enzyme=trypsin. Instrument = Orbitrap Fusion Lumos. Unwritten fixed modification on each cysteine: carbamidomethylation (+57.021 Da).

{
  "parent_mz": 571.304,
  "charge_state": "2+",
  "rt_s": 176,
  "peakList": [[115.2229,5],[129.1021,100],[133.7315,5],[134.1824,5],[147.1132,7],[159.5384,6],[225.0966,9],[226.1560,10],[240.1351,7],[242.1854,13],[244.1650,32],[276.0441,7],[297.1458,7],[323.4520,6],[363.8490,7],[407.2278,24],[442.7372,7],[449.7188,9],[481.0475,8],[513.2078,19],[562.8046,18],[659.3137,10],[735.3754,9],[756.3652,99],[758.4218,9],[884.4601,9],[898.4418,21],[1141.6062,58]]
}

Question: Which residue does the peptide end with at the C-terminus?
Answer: Lysine, K.

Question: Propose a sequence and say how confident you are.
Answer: GSLKPHDYPK
Conf.: 99%

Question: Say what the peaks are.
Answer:
ion	m/z
y1	147.1132
y2	244.1650
y3	407.2278
y5	659.3137
y6	756.3652
y7	884.4601
y7²⁺	442.7372
b7	735.3754
b8	898.4418
b8²⁺	449.7188
y1-H2O	129.1021
y2-H2O	226.1560
b3-H2O	240.1351
internal-LK	242.1854
internal-PHDY	513.2078

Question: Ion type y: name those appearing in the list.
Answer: y1, y2, y3, y5, y6 and y7.

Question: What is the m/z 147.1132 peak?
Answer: m/z 147.1132 is labelled y1, which refers to the last residue (K), charge 1+.

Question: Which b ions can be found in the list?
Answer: b7 and b8.